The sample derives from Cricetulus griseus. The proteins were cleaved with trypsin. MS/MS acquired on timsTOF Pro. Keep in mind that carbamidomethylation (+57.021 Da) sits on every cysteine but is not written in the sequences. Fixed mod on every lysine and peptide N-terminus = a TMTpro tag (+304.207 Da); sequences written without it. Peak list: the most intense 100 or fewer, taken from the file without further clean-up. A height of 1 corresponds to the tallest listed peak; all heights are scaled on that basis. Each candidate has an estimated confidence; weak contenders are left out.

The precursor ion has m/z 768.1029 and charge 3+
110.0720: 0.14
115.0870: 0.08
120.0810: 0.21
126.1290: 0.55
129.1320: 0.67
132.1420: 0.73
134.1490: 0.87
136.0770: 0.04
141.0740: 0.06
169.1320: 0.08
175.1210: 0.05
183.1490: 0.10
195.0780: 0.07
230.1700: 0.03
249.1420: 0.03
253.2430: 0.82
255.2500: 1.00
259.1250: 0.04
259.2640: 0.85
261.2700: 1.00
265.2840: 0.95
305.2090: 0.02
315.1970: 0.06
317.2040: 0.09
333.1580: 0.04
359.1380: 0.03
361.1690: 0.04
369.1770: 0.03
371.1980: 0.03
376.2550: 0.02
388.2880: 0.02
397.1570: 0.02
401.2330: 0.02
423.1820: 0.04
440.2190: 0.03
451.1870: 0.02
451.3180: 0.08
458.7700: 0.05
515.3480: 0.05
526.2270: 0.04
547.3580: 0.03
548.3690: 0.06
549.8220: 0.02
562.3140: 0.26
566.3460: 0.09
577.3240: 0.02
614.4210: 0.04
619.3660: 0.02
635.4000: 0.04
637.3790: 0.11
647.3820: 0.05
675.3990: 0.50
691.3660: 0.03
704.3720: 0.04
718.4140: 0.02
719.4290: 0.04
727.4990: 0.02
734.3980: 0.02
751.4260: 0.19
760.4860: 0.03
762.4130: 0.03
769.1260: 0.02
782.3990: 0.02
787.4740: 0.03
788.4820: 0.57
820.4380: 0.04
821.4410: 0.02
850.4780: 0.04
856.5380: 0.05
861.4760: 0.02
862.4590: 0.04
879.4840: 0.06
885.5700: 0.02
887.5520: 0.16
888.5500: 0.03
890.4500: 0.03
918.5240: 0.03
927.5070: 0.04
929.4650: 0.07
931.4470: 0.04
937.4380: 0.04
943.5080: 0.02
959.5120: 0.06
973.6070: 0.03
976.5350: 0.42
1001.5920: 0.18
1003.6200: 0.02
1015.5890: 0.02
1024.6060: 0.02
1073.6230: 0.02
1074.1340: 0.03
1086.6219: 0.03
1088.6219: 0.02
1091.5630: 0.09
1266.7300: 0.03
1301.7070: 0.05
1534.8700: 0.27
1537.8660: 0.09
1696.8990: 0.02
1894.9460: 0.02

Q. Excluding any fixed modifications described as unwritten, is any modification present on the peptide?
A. No reportable modification.

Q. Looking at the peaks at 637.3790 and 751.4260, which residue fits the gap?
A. The observed gap, 114.0470, agrees with the residue mass of asparagine (N), 114.0429.

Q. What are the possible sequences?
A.
- AADLLVNPLDPQNADK [high, 99%]

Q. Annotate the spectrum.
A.
134.15 → reporter ion
132.14 → reporter ion
129.13 → reporter ion
788.48 → b5+
126.13 → reporter ion
675.40 → b4+
976.54 → y6+
562.31 → b3+
751.43 → y4+
1001.59 → b7+
887.55 → b6+
637.38 → y3+
566.35 → y2+
1091.56 → y7+
451.32 → y1+
959.51 → y6-NH3+
879.48 → y5+
1301.71 → y9+
862.46 → y5-NH3+
526.23 → internal PQNAD
760.49 → a5+
888.55 → b6+ 13C
619.37 → y3-H2O+
734.40 → y4-NH3+
861.48 → y5-H2O+
376.26 → b1+

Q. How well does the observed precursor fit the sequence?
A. The deviation from the calculated m/z of 768.1015 is +1.9 ppm.